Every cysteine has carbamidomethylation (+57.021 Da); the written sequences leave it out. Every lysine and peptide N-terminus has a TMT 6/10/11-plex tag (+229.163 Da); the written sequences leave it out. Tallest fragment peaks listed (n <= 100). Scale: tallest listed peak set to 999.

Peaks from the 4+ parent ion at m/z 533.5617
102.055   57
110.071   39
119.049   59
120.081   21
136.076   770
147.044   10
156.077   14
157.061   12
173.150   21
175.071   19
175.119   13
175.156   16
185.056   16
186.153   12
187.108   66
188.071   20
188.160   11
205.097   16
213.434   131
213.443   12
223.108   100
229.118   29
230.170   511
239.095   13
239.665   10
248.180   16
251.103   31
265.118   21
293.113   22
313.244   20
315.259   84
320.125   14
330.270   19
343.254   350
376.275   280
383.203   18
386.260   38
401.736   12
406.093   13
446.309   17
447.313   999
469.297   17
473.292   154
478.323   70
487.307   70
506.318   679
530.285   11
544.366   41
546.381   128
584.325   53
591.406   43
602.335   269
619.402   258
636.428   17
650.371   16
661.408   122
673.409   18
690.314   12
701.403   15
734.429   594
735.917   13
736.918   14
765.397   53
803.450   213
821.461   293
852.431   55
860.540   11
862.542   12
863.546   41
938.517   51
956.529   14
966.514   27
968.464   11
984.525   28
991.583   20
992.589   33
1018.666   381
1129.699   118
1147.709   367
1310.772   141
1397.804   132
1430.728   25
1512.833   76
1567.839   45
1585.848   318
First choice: LYIDSYEKDVAK
Estimated probability: 0.99
Not ruled out: nothing close
Modifications: only the fixed ones
Formula: C90[13C]12H162N17[15N]3O28
Calculated mass: 2130.2181 Da
Precursor mass error: -0.2 ppm
Share of listed intensity explained: 88%
Cleavages seen: 11 of 11
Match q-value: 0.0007
From protein: Phosphoglucomutase-1 (PGM1, P36871)
Location: 516-527
Order taken from the database: none
Interpreted peaks:
mz,ion
447.313,y2
136.076,imm Y
506.318,b2
734.429,b4
230.170,intact tag
1018.666,y5
1147.709,y6
343.254,b1
1585.848,b9
821.461,b5
376.275,y1
602.335,internal-EKD
619.402,b3
803.450,b5-H2O
473.292,internal-KD
1310.772,y7
1397.804,y8
546.381,y3
661.408,y4
1129.699,y6-H2O
223.108,internal-SY-CO
315.259,a1
1512.833,y9
487.307,internal-EK
478.323,a2
102.055,imm E
765.397,internal-YEKD
584.325,internal-EKD-H2O
1567.839,b9-H2O
591.406,a3
251.103,internal-SY
229.118,internal-ID
984.525,b6
966.514,b6-H2O
293.113,internal-YE
265.118,internal-YE-CO
469.297,internal-EK-H2O
650.371,internal-YEK
701.403,internal-EKDV
956.529,a6
735.917,b8^2

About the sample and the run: Taxonomy: Homo sapiens. Experimental condition: material: esophageal biopsy; multiplexed: Barrett's esophagus, paired adjacent normal and non-Barrett's control biopsies. Digested with trypsin. Tandem mass spectra were obtained on Q Exactive HF-X. Charge deconvolution was applied to those fragments whose charge was readable.